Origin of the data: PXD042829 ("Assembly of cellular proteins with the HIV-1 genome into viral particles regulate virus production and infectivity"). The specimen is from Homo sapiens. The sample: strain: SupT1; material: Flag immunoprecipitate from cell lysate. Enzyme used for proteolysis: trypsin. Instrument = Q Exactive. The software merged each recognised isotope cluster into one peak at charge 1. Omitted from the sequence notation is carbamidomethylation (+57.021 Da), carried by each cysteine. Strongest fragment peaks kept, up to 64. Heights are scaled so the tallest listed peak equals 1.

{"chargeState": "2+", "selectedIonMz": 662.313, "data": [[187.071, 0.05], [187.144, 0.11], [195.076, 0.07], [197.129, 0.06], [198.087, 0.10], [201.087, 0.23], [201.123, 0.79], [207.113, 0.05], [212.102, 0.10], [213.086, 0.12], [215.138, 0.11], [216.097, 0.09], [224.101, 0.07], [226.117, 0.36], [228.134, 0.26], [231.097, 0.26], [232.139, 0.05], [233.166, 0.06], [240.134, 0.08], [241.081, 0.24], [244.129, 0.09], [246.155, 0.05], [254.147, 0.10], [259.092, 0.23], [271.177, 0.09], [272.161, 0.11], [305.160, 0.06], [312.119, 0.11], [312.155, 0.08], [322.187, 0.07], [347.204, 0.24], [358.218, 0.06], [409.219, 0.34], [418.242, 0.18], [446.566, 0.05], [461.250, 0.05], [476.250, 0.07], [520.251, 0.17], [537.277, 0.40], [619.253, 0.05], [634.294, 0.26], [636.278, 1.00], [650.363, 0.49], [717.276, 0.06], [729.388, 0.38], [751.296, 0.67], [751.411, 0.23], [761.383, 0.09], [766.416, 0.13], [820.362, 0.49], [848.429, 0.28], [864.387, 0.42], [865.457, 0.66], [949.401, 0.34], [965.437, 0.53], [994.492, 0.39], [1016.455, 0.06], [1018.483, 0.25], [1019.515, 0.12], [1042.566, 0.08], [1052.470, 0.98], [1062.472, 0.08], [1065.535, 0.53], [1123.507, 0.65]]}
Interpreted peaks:
246.155,y2+
347.204,y3+
476.250,y4+
636.278,y5+
864.387,y7+
965.437,y8+
1052.470,y9+
1123.507,y10+
201.123,b2+
272.161,b3+
619.253,y5-NH3+
254.147,b3-H2O+
Match: SLASTLDCETAR
Match confidence: 99%
Formula: C52H90N16O22S
Theoretical neutral mass: 1322.6136 Da
Intensity explained: 33%
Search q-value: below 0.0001
Source protein: Spindle and kinetochore-associated protein 3 (SKA3, Q8IX90)
Neutral mass: 1322.611 Da
Residues the ladder does not order: S1-L2, L6-D7, A11-R12
Likely co-fragmented peptide: EEAENTLQSFR/2 at m/z 662.31, with b2+ 259.092, y2+ 322.187, y3+ 409.219, y4+ 537.277, y5+ 650.363, y6+ 751.411, y7+ 865.457, y8+ 994.492, y9+ 1065.535